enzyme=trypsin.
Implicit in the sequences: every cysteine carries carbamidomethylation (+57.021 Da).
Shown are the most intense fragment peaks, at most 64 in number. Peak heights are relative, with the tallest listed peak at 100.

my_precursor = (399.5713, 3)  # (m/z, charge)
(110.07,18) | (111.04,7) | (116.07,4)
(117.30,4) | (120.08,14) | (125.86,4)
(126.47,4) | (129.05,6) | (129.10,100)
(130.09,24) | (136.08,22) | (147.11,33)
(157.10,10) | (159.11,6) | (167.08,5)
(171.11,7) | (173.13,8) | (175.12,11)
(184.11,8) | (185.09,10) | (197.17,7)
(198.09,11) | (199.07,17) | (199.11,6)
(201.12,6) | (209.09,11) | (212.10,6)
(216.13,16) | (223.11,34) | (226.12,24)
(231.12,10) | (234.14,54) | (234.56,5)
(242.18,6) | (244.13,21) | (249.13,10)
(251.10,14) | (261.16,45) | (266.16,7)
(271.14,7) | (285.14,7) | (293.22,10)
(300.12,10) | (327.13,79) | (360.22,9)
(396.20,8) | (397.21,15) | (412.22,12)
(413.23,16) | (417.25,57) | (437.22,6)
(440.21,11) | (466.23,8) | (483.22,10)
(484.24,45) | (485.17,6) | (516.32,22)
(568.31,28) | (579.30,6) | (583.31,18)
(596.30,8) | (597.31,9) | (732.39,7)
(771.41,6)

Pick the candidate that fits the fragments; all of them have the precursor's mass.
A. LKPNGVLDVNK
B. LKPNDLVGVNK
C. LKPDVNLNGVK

Chosen: B (LKPNDLVGVNK). Matches among the b and y ions: 4 for A, 7 for B and 3 for C.

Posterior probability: 99%
Assigned peaks:
129.10 → y1-H2O
327.13 → internal-PND
417.25 → y4
261.16 → y2
147.11 → y1
568.31 → b5
130.09 → y1-NH3
516.32 → y5
244.13 → y2-NH3
440.21 → internal-PNDL
360.22 → y3
596.30 → internal-PNDLVG
271.14 → internal-GVN
242.18 → b2